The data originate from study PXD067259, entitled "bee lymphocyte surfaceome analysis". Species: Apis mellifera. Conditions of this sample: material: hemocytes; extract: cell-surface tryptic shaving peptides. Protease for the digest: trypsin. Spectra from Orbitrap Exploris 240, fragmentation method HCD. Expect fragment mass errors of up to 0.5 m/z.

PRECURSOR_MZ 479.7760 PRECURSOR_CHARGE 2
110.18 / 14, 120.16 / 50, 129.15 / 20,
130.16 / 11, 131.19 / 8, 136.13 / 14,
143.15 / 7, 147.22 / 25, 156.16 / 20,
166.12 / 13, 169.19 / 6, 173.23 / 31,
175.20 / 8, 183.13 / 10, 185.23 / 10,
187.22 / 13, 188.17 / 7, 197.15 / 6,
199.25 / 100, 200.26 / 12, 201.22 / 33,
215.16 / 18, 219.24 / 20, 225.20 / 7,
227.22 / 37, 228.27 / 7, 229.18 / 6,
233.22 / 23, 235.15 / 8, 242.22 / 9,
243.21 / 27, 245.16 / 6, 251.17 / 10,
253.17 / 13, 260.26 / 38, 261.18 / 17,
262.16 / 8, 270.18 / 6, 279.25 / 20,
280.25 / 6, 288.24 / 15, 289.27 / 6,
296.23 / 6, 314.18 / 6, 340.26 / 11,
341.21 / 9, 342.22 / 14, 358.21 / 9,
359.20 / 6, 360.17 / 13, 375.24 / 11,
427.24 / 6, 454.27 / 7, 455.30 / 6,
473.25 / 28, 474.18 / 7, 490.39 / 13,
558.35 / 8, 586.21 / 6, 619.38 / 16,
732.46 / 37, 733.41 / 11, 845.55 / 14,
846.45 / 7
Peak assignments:
147.22  y1
260.26  y2
375.24  y3
490.39  y4
619.38  y5
732.46  y6
845.55  y7
227.22  b2
340.26  b3
129.15  y1-H2O
242.22  y2-H2O
243.21  y2-NH3
473.25  y4-NH3
199.25  a2
474.18  y4-NH3+i
733.41  y6+i
846.45  y7+i
Best candidate: ILLEDDIK (confidence 0.99)
Modifications: none
Elemental formula: C43H75N9O15
Calculated mass: 957.5383 Da
Precursor mass error: -0.9 ppm
Explained intensity: 42%
Bonds covered: 7 of 7
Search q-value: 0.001
Protein's organism: Apis mellifera
Precursor neutral mass: 957.537 Da
Residues the ladder does not order: none